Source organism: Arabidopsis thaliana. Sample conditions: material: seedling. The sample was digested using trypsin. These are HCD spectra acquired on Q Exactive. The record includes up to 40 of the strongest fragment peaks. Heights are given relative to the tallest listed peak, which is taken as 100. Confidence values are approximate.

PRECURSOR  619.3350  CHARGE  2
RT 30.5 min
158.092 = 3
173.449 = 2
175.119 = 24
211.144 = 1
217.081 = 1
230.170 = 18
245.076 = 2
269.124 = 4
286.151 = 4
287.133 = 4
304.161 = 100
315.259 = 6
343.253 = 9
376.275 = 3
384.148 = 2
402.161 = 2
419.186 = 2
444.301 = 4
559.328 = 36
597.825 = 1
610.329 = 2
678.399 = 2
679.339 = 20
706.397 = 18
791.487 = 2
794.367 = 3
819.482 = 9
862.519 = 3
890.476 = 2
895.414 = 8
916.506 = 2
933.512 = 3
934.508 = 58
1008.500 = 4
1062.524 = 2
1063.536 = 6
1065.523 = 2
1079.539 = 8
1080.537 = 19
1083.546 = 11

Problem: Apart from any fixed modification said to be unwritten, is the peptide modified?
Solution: Yes, this peptide has a TMT 6/10/11-plex tag on the N-terminus.

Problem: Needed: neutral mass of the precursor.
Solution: Mass (neutral) 1236.655 Da, computed as (m/z − 1.00728) × 2.

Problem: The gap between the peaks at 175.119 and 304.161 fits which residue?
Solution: The two peaks differ by 129.042; this matches glutamate (E), residue mass 129.043.

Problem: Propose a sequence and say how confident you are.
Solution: (+229.16)-LTDFLDER
Confidence: almost certain

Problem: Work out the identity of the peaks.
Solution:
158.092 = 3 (y1-NH3)
173.449 = 2 (?)
175.119 = 24 (y1)
211.144 = 1 (?)
217.081 = 1 (internal TD)
230.170 = 18 (tag ion)
245.076 = 2 (internal DE)
269.124 = 4 (?)
286.151 = 4 (y2-H2O)
287.133 = 4 (y2-NH3)
304.161 = 100 (y2)
315.259 = 6 (a1)
343.253 = 9 (b1)
376.275 = 3 (?)
384.148 = 2 (?)
402.161 = 2 (y3-NH3)
419.186 = 2 (y3)
444.301 = 4 (b2)
559.328 = 36 (b3)
597.825 = 1 (?)
610.329 = 2 (prec-H2O^2)
678.399 = 2 (a4)
679.339 = 20 (y5)
706.397 = 18 (b4)
791.487 = 2 (a5)
794.367 = 3 (y6)
819.482 = 9 (b5)
862.519 = 3 (?)
890.476 = 2 (?)
895.414 = 8 (y7)
916.506 = 2 (?)
933.512 = 3 (?)
934.508 = 58 (b6)
1008.500 = 4 (?)
1062.524 = 2 (?)
1063.536 = 6 (?)
1065.523 = 2 (?)
1079.539 = 8 (?)
1080.537 = 19 (?)
1083.546 = 11 (?)

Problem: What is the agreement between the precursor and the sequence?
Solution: theoretical_mz=619.3349; error=+0.1 ppm.

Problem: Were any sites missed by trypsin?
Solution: The peptide contains none.